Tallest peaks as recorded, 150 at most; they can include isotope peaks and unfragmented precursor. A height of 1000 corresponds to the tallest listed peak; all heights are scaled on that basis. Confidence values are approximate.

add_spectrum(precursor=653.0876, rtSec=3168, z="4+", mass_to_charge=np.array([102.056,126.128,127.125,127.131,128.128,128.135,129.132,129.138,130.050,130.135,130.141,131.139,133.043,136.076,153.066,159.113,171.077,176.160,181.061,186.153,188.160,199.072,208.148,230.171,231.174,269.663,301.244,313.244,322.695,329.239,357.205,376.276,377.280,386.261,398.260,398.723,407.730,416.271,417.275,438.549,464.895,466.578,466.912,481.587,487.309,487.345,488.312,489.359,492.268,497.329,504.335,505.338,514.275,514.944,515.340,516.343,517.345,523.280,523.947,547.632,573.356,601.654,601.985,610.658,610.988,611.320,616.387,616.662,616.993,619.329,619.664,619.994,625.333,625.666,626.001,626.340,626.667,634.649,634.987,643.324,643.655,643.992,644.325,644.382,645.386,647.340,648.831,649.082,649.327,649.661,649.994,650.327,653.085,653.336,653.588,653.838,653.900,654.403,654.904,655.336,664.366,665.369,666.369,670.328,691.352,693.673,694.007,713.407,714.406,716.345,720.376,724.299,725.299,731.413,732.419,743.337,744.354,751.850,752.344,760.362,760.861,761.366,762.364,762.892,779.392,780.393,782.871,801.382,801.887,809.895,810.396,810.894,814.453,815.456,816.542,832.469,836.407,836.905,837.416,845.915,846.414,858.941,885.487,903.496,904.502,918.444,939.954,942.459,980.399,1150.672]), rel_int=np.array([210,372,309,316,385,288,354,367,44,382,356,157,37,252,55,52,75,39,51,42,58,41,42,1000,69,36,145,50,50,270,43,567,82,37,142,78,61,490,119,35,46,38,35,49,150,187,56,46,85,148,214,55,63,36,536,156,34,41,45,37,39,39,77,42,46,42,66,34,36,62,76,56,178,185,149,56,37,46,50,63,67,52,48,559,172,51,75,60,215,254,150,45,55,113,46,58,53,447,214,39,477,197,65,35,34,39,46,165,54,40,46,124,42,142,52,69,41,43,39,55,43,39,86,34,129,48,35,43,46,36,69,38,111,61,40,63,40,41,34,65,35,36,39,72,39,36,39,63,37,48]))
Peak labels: y1 = 376.276, y2 = 504.335, y3 = 664.366, y5 = 980.399, y14(2+) = 939.954, b1 = 329.239, b2 = 416.271, b3 = 515.340, b4 = 644.382, b5 = 731.413, b6 = 832.469, b7 = 903.496, y2-NH3 = 487.309, y3-NH3 = 647.340, b2-H2O = 398.260, b3-H2O = 497.329, b5-H2O = 713.407, b6-H2O = 814.453, b7-H2O = 885.487, a1 = 301.244, a3 = 487.345, a4 = 616.387, precursor-NH3(4+) = 648.831, precursor(4+) = 653.085, imm(E) = 102.056, imm(C(cam)) = 133.043, imm(Y) = 136.076, whole tag = 230.171, reporter ion = 126.128, reporter ion = 127.125, reporter ion = 127.131, reporter ion = 128.128, reporter ion = 128.135, reporter ion = 129.132, reporter ion = 129.138, reporter ion = 130.135, reporter ion = 130.141, reporter ion = 131.139, whole tag+i = 231.174, y1+i = 377.280, b2+i = 417.275, y2-NH3+i = 488.312, y2+i = 505.338, b3+i = 516.343, b3+2i = 517.345, b4+i = 645.386, precursor-NH3(4+)+i = 649.082, precursor(4+)+i = 653.336, precursor(4+)+2i = 653.588, precursor(4+)+3i = 653.838, y3+i = 665.369, y3+2i = 666.369, b5-H2O+i = 714.406, b5+i = 732.419, b6-H2O+i = 815.456, b7+i = 904.502
Leading candidate: [TMT6plex]-VSVESTAVNTTLVVYDC[Carbamidomethyl]QK[TMT6plex] and a calcium ion in place of two protons (+37.947 Da), position not fixed by the fragments [probable]
Species: Mus musculus

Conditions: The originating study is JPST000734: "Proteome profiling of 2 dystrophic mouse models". Sample origin: Mus musculus. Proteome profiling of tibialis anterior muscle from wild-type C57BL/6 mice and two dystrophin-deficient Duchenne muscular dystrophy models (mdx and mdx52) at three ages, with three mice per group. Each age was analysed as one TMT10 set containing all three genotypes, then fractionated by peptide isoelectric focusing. Conditions of this sample: strain: C57BL/6 background; material: tibialis anterior muscle; health: mixed: healthy and Duchenne muscular dystrophy models; time: 16 weeks of age; multiplexed genotypes: wild type, mdx, mdx52 (3 mice each); fraction: IEF fraction 38. Digestion enzyme: trypsin. Instrument used: Q Exactive. Fragmentation used: HCD.